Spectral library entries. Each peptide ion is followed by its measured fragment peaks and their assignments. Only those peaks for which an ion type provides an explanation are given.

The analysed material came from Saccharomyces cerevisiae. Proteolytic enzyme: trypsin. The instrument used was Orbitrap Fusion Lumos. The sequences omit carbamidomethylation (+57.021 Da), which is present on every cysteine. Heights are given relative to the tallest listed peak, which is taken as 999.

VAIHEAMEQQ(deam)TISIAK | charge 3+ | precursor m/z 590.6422
171.113,67 b2
201.123,121 y2-NH3
218.150,287 y2
240.098,148 internal EQ-H2O
251.150,61 internal IH
258.108,109 internal EQ
267.109,71 internal HE
311.171,67 b6++
331.234,126 y3
338.146,57 internal HEA
380.193,58 internal IHE
418.266,664 y4
421.256,132 b4
436.248,193 y8-H2O++
441.213,139 b8++
451.230,120 internal AIHE
505.242,91 b9++
531.350,418 y5
550.299,294 b5
593.341,74 a6
621.335,999 b6
632.398,930 y6
724.381,95 a7
743.430,188 y7-H2O
752.376,811 b7
761.440,787 y7
853.424,58 a8
871.488,86 y8-H2O
872.473,250 y8-NH3
881.418,666 b8
889.499,270 y8
1000.530,66 y9-H2O
1009.476,208 b9
1018.542,107 y9
1138.518,65 b10
Estimated probability: 99%